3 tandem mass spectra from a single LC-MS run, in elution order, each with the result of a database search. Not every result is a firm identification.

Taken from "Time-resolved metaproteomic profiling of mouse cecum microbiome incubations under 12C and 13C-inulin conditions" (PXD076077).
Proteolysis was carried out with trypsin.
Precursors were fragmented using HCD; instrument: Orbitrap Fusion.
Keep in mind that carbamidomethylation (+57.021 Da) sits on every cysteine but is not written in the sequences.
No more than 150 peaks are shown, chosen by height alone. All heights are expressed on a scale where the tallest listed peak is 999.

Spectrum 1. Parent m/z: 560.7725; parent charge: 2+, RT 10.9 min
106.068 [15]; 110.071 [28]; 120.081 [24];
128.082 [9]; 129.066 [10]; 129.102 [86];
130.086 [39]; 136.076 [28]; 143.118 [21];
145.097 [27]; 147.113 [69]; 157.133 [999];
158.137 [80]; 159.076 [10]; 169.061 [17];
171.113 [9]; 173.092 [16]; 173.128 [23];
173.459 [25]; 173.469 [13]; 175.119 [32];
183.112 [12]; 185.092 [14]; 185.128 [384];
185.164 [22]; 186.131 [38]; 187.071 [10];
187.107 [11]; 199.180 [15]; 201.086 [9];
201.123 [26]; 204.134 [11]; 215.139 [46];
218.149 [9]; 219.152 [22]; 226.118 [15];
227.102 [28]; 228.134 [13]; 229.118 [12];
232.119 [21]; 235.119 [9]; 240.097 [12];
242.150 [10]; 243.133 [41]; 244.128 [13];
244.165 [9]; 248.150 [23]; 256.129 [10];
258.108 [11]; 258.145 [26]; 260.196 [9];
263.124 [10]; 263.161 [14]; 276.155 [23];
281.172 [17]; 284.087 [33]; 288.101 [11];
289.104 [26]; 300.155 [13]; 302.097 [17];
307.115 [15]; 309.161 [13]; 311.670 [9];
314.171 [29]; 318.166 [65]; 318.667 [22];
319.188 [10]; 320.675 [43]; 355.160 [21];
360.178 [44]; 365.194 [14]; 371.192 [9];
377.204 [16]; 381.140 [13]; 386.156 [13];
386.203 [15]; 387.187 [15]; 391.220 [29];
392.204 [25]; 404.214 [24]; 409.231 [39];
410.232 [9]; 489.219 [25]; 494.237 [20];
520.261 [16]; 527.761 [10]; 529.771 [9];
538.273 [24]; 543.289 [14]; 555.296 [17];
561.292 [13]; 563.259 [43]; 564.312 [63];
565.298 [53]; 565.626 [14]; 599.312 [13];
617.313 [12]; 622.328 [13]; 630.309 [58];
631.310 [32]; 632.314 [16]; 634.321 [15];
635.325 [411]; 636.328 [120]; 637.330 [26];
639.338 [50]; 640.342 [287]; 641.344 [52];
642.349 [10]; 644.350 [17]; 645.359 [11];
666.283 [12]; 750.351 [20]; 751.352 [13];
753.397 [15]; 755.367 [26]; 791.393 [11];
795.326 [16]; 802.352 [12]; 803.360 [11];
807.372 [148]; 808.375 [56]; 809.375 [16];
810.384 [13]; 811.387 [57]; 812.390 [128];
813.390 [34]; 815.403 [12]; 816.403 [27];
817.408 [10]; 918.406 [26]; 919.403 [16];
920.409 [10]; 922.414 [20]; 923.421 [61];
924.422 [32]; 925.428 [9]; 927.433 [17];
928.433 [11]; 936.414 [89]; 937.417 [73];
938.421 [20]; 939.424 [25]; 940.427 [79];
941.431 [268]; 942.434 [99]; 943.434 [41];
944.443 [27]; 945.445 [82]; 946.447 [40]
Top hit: QTGVDPQNMK via the M+3 peak (confidence 30%)
Measured neutral mass: 1119.530 Da (M+3 peak)
Explained peaks: 147.113 y1 | 392.204 y3 | 520.261 y4 | 617.313 y5 | 309.161 y5(2+) | 386.203 b4 | 129.102 y1-H2O | 130.086 y1-NH3

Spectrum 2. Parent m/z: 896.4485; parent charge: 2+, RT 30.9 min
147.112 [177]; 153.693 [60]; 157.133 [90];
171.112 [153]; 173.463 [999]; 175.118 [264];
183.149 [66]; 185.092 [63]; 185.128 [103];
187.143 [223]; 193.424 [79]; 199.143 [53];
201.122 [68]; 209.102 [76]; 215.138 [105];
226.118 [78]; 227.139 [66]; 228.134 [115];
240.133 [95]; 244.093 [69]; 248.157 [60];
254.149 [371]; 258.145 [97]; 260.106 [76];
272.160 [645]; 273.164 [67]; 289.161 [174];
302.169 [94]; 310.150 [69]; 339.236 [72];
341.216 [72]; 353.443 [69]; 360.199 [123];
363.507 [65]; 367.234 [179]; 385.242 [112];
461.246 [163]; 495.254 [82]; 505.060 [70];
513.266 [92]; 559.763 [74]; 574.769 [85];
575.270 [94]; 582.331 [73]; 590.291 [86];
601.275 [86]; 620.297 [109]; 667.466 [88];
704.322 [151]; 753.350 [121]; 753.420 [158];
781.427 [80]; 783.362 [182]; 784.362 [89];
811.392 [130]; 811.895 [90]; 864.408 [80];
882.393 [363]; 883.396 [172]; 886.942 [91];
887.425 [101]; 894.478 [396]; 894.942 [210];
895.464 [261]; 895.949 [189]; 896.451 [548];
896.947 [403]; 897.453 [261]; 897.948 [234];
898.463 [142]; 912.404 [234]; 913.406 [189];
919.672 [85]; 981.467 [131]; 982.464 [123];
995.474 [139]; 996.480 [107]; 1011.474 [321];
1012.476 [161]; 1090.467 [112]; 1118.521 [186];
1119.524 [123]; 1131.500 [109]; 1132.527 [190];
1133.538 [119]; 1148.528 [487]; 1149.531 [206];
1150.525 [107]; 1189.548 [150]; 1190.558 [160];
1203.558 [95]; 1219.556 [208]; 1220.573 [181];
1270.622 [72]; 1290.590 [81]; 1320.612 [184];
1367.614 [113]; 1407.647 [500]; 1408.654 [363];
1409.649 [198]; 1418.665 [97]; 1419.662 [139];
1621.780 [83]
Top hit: no reliable match
Measured neutral mass: 1790.882 Da

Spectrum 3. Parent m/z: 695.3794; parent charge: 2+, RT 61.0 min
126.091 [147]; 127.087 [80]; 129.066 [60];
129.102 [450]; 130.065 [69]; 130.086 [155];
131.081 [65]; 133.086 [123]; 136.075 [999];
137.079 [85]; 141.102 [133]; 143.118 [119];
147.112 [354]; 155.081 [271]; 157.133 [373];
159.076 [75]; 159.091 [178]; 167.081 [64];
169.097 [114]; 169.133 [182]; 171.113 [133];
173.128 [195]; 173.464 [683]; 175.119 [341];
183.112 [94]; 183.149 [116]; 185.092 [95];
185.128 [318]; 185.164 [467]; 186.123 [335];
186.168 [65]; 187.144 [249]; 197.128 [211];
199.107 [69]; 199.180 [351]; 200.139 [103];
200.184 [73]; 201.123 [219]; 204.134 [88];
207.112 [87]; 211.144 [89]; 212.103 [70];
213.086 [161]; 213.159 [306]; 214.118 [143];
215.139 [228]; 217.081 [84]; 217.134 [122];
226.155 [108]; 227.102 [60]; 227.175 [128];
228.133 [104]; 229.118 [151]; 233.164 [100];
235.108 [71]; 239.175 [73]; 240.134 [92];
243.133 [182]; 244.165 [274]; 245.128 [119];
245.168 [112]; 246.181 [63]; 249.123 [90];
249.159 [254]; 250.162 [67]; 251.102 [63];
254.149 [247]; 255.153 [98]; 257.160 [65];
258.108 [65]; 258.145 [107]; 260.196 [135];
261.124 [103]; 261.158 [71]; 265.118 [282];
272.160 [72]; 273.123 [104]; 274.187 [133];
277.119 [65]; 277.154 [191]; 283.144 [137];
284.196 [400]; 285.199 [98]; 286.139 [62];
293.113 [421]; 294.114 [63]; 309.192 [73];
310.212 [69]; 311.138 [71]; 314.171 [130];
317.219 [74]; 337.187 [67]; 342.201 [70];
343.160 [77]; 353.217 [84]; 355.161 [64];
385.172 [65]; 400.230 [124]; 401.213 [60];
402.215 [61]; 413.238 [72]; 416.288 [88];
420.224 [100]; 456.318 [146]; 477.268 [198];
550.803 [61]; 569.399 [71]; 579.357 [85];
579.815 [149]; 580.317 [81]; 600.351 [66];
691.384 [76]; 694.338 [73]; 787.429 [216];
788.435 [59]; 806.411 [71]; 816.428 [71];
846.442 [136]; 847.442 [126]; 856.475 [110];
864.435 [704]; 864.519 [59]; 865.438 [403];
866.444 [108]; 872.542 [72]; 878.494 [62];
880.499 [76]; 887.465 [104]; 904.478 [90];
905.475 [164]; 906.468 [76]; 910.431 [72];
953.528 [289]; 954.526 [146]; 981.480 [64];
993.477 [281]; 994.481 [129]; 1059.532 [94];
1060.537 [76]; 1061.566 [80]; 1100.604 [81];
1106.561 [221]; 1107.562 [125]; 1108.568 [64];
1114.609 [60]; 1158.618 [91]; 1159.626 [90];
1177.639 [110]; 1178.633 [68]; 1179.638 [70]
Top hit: ASLDIATDPWGIK via the M+3 peak (confidence 50%)
Measured neutral mass: 1388.744 Da (M+3 peak)
Explained peaks: 147.112 y1 | 260.196 y2 | 317.219 y3 | 600.351 y5 | 816.428 y7 | 887.465 y8 | 159.076 b2 | 272.160 b3 | 129.102 y1-H2O | 130.086 y1-NH3 | 254.149 b3-H2O | 131.081 a2 | 244.165 a3 | 159.091 immonium W | 245.168 a3 13C | 255.153 b3-H2O 13C